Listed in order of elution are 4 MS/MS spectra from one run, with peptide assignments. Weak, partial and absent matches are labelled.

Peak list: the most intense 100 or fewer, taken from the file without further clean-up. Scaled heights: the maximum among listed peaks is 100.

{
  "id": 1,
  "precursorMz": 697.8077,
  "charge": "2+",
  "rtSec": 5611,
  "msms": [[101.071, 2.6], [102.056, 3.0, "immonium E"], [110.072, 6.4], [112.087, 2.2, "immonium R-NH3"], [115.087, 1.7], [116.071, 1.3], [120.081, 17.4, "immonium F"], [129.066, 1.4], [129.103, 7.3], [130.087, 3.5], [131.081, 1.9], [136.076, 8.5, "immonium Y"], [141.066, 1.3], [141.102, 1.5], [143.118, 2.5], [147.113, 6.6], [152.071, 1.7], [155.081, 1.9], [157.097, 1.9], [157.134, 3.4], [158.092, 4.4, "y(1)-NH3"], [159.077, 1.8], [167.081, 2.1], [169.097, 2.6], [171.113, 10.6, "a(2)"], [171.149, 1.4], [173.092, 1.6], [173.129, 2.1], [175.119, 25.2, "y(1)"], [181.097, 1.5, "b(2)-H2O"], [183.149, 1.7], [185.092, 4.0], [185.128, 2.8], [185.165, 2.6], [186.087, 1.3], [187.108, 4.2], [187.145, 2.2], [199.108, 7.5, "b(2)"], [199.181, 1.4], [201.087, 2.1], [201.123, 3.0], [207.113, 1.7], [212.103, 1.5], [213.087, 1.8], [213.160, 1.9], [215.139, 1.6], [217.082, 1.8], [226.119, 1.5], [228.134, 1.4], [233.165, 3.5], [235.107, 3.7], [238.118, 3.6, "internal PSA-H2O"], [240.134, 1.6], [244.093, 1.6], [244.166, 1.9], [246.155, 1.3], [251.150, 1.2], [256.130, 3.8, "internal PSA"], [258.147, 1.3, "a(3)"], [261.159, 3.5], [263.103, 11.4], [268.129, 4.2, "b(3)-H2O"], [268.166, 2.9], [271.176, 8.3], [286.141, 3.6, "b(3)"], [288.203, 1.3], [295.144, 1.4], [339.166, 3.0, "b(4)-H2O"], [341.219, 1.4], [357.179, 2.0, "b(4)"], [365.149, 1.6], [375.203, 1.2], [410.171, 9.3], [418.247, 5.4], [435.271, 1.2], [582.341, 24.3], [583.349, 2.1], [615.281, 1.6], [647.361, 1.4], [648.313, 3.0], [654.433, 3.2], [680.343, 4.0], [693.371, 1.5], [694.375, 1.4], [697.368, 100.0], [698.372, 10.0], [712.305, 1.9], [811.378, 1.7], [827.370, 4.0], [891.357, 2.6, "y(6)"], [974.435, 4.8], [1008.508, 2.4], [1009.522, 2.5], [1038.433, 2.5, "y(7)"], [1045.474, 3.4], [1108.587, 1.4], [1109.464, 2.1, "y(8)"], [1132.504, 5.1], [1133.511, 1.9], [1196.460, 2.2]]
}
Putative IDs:
1. TPSAFYNEFM[Dioxidation]R | 80%

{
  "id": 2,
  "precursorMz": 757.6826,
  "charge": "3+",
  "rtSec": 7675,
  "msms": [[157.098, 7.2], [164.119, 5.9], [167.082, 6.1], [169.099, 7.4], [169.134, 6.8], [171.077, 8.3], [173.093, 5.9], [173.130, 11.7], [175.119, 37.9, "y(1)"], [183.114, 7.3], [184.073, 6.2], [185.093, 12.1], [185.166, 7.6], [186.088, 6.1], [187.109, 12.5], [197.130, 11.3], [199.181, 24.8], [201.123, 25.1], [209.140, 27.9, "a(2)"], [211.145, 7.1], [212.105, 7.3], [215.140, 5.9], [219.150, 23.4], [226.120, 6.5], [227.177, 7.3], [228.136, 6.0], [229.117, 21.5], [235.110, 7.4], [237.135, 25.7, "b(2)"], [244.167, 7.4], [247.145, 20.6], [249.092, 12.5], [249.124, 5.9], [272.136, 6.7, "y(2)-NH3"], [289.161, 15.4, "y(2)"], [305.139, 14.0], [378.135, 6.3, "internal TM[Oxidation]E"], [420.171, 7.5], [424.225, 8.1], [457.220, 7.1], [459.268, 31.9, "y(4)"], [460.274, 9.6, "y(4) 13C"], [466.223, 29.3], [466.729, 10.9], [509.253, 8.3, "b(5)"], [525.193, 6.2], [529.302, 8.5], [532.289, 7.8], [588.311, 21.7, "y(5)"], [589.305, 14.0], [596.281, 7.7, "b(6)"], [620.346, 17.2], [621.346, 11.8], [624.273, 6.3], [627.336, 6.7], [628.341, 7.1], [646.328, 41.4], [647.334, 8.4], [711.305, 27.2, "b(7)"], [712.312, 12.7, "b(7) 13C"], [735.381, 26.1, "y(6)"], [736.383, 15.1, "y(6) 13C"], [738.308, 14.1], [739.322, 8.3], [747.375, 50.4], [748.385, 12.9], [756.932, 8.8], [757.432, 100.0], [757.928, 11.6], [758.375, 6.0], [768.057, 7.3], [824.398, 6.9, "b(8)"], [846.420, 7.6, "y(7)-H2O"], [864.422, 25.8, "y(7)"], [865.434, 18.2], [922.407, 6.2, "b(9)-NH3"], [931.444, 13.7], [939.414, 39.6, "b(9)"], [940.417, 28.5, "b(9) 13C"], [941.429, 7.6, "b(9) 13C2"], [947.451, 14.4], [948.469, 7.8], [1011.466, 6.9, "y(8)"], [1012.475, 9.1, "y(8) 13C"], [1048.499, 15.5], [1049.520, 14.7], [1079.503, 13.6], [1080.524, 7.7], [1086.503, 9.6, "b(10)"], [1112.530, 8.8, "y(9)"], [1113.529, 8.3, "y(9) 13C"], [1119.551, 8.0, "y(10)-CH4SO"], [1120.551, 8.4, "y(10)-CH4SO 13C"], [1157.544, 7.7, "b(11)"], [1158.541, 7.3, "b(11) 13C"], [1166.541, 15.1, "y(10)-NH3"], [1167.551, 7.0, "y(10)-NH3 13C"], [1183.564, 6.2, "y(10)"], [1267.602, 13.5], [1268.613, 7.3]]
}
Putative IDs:
1. HVSANSDLDFATM[Oxidation]EFEGLNR with an M+2 precursor | 99%

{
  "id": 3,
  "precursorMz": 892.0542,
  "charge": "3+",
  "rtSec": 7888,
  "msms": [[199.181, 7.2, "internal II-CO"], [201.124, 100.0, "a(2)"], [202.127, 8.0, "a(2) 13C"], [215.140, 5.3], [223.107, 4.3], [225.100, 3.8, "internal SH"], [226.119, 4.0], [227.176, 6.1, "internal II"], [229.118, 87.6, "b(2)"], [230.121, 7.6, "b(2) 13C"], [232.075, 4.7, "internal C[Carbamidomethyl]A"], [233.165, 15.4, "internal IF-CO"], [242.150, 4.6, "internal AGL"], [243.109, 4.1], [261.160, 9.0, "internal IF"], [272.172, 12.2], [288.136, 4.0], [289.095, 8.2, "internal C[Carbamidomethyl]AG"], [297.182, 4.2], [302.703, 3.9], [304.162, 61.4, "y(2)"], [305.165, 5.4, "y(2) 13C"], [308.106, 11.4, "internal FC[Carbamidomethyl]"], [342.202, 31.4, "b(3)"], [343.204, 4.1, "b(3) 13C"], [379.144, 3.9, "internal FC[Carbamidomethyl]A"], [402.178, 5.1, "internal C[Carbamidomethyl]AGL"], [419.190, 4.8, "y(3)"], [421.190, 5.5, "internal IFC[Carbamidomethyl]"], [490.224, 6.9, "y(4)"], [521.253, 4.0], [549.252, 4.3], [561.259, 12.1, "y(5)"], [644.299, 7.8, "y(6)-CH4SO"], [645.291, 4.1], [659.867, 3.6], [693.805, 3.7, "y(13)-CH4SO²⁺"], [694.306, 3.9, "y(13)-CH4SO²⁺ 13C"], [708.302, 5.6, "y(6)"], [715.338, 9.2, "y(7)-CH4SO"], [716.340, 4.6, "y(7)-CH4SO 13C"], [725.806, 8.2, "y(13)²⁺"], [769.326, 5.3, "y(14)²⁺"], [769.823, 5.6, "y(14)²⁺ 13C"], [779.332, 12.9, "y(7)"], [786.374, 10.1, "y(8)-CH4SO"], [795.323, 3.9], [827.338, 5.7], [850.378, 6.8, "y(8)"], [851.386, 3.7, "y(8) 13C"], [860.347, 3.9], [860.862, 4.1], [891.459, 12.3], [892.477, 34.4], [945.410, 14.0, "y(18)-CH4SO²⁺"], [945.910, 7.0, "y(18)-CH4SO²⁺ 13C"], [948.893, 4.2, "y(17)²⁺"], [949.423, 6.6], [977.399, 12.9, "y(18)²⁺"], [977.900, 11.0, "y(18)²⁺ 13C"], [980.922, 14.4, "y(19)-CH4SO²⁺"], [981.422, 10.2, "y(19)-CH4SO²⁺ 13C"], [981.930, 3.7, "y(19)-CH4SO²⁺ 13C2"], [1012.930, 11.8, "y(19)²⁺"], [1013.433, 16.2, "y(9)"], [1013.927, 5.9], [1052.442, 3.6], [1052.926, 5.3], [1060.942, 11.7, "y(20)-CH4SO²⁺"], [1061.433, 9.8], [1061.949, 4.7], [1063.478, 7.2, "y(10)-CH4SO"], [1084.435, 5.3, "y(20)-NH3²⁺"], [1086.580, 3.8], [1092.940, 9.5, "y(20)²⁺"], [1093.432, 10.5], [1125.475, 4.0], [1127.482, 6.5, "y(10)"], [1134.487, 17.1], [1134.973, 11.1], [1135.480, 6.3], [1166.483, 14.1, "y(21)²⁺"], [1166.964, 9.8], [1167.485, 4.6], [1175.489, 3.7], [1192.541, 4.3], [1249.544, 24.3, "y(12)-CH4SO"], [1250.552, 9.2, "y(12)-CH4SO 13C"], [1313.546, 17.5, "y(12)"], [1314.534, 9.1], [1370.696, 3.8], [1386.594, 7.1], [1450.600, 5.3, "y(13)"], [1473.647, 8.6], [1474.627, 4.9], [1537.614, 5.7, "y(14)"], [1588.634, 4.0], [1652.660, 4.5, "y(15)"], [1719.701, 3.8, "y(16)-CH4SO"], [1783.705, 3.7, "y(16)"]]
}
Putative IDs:
1. DIIFC[Carbamidomethyl]AGLMDSHGENYAAM[Oxidation]AADER with an M+1 precursor | 99%

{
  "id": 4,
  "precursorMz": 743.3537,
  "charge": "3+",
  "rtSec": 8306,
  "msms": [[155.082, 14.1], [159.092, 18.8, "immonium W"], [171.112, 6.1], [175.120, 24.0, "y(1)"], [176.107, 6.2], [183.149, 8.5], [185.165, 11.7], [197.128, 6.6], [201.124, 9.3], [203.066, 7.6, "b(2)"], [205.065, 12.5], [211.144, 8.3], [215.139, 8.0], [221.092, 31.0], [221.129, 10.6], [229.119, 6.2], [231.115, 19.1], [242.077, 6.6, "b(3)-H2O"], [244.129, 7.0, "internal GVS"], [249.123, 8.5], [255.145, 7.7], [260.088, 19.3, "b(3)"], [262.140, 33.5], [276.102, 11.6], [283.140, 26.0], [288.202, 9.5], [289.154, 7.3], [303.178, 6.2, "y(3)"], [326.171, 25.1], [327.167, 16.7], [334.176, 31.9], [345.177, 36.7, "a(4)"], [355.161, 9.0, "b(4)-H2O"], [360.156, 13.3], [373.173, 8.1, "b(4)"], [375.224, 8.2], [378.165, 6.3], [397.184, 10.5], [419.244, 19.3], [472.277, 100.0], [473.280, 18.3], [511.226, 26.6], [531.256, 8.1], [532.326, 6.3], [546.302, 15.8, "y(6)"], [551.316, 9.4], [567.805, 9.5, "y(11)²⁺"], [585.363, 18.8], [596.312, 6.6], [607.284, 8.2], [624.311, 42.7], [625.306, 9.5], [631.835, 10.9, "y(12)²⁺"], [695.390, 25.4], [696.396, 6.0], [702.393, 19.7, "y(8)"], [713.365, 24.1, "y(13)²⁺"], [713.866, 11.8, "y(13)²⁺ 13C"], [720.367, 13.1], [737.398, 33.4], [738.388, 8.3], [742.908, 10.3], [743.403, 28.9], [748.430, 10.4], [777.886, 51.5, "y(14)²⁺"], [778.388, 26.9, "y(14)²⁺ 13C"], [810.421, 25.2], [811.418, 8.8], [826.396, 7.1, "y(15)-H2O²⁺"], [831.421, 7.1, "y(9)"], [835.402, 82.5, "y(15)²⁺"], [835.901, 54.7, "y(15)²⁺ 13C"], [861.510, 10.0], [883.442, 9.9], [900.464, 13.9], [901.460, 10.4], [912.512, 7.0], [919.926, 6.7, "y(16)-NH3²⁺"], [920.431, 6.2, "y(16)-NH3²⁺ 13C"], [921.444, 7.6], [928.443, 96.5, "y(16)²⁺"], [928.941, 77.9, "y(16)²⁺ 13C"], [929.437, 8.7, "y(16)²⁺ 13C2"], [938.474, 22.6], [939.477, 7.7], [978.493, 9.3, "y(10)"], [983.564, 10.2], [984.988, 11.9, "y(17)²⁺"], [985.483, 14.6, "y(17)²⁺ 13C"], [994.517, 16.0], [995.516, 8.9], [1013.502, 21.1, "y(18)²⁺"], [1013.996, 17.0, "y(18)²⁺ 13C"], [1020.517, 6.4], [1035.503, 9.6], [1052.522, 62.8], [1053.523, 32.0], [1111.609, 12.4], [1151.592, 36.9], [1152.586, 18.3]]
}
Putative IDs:
1. SN[Deamidated]GLWDEYQRFEGVSGVAGR | 98%

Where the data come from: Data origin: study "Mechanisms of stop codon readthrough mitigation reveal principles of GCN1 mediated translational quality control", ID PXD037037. The study's record names Caenorhabditis elegans and Homo sapiens. Proteins were digested with trypsin. Acquired on Q Exactive HF with HCD.